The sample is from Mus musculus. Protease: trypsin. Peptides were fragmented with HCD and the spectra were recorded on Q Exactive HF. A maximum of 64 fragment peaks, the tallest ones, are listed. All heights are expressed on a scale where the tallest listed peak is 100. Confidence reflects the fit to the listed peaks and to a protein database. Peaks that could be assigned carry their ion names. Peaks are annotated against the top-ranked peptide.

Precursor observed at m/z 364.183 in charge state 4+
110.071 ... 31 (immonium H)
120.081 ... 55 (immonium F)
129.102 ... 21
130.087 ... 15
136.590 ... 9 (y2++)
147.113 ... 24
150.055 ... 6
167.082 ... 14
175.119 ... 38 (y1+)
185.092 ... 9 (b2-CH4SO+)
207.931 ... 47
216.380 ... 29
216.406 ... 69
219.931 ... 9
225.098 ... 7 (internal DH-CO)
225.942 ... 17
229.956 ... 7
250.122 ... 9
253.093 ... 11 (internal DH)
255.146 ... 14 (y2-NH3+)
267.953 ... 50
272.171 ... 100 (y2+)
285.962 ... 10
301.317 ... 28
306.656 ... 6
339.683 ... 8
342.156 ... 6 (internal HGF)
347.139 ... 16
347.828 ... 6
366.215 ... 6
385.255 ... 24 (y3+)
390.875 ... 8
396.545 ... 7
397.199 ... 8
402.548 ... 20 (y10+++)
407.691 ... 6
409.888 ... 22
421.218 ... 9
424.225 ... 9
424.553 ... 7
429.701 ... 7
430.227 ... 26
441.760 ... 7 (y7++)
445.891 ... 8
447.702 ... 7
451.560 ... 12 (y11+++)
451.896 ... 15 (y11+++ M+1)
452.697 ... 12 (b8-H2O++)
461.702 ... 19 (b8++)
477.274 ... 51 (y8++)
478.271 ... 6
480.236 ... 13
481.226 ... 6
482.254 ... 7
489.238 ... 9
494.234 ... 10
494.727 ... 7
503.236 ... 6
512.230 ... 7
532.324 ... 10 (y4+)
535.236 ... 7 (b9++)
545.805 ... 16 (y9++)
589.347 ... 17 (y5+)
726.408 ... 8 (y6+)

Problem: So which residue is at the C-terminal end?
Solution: That is arginine (R).

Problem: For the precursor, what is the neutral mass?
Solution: From (m/z − 1.00728) × 4 we get 1452.703 Da.

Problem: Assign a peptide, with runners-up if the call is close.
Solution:
1. TM(+15.99)DHARHGFLPR, fairly high, 95%

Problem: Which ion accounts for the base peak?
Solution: The peak at m/z 272.171 belongs to y2+, i.e. the last 2 residues (PR), charge 1+.

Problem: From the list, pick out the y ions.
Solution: y1, y2, y3, y4, y5, y6, y7, y8, y9, y10 and y11.